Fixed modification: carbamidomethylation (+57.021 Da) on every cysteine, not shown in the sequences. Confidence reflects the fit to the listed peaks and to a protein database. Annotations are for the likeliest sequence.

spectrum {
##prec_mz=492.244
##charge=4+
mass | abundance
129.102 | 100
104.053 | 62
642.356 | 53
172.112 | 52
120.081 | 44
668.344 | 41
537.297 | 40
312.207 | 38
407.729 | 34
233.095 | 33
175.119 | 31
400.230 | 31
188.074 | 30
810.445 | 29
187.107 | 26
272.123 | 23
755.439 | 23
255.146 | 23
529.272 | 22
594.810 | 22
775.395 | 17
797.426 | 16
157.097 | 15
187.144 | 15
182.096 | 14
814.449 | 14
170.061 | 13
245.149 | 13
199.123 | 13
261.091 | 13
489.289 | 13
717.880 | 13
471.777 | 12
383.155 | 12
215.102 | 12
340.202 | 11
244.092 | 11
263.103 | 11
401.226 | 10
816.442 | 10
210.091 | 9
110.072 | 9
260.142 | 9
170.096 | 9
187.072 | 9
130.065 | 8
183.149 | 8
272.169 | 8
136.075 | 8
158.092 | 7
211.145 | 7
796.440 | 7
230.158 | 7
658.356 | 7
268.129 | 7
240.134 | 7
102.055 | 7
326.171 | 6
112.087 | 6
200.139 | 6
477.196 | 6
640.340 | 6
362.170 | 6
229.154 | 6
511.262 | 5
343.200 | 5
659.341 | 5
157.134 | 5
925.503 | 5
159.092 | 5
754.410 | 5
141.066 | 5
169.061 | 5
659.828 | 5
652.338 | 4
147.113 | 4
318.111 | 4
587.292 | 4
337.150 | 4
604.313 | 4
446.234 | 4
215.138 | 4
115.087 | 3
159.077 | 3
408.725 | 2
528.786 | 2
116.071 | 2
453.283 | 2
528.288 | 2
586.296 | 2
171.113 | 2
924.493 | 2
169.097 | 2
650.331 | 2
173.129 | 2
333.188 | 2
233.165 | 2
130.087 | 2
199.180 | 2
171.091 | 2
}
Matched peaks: 175.119: y1; 489.289: y4; 245.149: y4++; 604.313: y5; 814.449: y7; 407.729: y7++; 471.777: y8++; 537.297: y9++; 594.810: y10++; 668.344: y11++; 717.880: y12++; 775.395: y13++; 261.091: b2; 318.111: b3; 158.092: y1-NH3; 401.226: y3-NH3; 587.292: y5-NH3; 796.440: y7-H2O; 797.426: y7-NH3; 528.288: y9-H2O++; 528.786: y9-NH3++; 659.341: y11-H2O++; 659.828: y11-NH3++; 233.095: a2; 272.123: int GVD; 326.171: int PLD; 362.170: int DVF; 477.196: int DVFD; 640.340: int PLDASR; 102.055: imm E; 104.053: imm M; 112.087: imm R-NH3; 120.081: imm F
Putative peptide: MEGVDVFDMKPLDASRR (prob. 99%)
Modified residues: none; Share of listed intensity explained: 40%; Bond coverage: 12 of 16; Protein's organism: Neurospora crassa; Measured neutral mass: 1964.947 Da

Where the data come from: The sample analysed here came from Neurospora crassa. Experimental condition: strain: FGSC 2489; genotype: wild type; medium: Vogel's salts, pre-grown on 2% sucrose; treatment: glucomannodextrins; dose: 2 mM; time: 2 minute. The enzyme used for digestion was trypsin. The instrument used was Q Exactive.